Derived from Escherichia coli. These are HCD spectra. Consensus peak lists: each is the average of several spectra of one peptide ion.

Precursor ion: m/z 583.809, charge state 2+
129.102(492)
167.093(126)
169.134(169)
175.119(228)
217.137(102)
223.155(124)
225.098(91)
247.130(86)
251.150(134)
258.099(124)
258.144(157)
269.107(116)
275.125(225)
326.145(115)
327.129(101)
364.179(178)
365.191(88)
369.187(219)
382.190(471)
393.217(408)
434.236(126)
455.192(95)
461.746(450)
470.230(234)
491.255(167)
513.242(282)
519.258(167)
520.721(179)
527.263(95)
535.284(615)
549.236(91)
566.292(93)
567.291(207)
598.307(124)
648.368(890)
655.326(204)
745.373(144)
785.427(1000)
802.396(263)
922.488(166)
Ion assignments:
ion	m/z
y1	175.119
y4	434.236
y5	535.284
y6	648.368
y7	785.427
y7²⁺	393.217
y8	922.488
y8²⁺	461.746
y9²⁺	527.263
b3	382.190
b3-H2O	364.179
a2	217.137
int HI-CO	223.155
int HH-CO	247.130
int HI	251.150
int MH	269.107
int HH	275.125
Plausible peptides:
1) LMHHITATSR [confident, 99%]
Theoretical neutral mass: 1165.6026 Da | Bonds covered: 7 of 9 | Organism: Escherichia coli | Residues the ladder does not order: A7-S9